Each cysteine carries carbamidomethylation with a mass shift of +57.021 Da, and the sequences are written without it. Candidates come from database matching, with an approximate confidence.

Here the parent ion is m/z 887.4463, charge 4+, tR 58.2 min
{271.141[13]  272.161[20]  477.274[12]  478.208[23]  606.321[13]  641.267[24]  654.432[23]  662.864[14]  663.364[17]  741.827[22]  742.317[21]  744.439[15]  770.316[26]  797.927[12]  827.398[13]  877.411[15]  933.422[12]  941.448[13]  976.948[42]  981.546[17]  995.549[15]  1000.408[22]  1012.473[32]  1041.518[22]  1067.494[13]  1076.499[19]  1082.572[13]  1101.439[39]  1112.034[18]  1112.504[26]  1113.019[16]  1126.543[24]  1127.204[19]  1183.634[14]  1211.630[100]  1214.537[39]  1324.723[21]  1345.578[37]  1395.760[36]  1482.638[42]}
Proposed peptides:
1. AVTLLRPEDSELAQAAQSAIHMLTTEEYGMDR, 99%
Modified residues: none; Matched intensity: 78%; Backbone bonds with an ion: 18 of 31; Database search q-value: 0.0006; From protein: Vitellogenin A (VgA, A0A1L5LBJ0); Specificity: one end was not made by the enzyme
Ion assignments: 271.141 (internal-AQA); 272.161 (b3); 478.208 (y4); 606.321 (b11++); 641.267 (y5); 654.432 (b6); 662.864 (b12++); 663.364 (b12++ iso1); 741.827 (y12++); 770.316 (y6); 797.927 (b15++); 877.411 (y15++); 976.948 (y17++); 995.549 (b9); 1000.408 (y8); 1012.473 (y18++); 1067.494 (y19-H2O++); 1076.499 (y19++); 1082.572 (b10); 1101.439 (y9); 1112.034 (y20++); 1183.634 (a11); 1211.630 (b11); 1214.537 (y10); 1324.723 (b12); 1345.578 (y11); 1395.760 (b13); 1482.638 (y12)

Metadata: Digest: trypsin. For these measurements the instrument was Q Exactive HF.